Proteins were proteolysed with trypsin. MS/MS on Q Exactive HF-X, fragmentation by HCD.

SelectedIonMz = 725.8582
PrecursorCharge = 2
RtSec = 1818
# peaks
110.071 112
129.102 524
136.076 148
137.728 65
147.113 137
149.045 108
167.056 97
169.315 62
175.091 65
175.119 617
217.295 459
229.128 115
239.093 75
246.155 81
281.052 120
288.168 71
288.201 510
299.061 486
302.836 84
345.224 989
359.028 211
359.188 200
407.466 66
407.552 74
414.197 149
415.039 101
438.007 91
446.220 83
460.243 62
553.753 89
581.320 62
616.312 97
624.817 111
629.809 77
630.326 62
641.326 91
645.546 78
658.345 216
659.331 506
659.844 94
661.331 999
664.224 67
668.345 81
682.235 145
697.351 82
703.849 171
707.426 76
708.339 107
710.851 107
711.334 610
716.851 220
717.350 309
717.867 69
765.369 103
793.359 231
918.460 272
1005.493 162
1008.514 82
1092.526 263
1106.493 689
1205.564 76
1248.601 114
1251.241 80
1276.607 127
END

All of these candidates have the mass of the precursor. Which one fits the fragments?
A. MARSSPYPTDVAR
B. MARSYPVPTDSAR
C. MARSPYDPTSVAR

Select A (MARSSPYPTDVAR).

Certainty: almost certain, 99%
Peak annotations:
175.119: y1
246.155: y2
345.224: y3
460.243: y4
658.345: y6
918.460: y8
1005.493: y9
1092.526: y10
624.817: y11 2+
359.188: b3
446.220: b4
793.359: b7
1106.493: b10
553.753: b10 2+
1205.564: b11
1276.607: b12
229.128: y2-NH3
641.326: y6-NH3
616.312: y11-NH3 2+
629.809: b12-H2O 2+
175.091: a2
765.369: a7
1248.601: a12
716.851: precursor-H2O 2+
717.350: precursor-NH3 2+
136.076: imm. Y